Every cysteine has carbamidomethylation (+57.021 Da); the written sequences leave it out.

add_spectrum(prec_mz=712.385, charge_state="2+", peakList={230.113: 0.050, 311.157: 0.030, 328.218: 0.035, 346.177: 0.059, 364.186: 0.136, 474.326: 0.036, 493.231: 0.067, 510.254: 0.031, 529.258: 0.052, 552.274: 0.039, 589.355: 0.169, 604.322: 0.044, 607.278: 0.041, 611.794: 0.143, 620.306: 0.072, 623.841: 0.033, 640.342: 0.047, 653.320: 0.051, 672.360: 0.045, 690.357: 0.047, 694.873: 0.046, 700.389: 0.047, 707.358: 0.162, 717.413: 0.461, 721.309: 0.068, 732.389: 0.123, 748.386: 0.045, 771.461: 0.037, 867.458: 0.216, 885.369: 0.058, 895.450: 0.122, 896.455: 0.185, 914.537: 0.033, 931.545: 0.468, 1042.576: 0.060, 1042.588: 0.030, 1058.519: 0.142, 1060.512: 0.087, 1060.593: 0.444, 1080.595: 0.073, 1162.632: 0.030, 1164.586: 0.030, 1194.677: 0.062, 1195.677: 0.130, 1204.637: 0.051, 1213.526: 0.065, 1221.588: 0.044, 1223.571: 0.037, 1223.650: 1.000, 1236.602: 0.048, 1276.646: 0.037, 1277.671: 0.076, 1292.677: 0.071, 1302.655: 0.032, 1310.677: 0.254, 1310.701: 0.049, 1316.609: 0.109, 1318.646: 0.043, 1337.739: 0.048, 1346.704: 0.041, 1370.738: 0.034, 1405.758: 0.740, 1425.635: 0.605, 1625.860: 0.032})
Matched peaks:
ion	m/z
y4	474.326
y5	589.355
y6	717.413
y7	931.545
y8	1060.593
y9	1223.650
y10	1310.677
b3	364.186
b4	493.231
b5	707.358
b9	1164.586
b10	1277.671
y6-NH3	700.389
y7-NH3	914.537
y8-H2O	1042.576
y10-H2O	1292.677
b3-H2O	346.177
Peptide: LSYEK[hydroxyisobutyryl]QDTLLK (90%)
Modifications: hydroxyisobutyrylation on K5; Calculated mass: 1422.7606 Da; Taxon: Mus musculus; Observed mass: 1422.755 Da

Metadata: Species sampled: Mus musculus. Recorded for this sample: material: kidney. The digestion used trypsin. The spectra were recorded on timsTOF Pro. Fragment m/z values are singly charged equivalents where a charge could be assigned, and as recorded otherwise.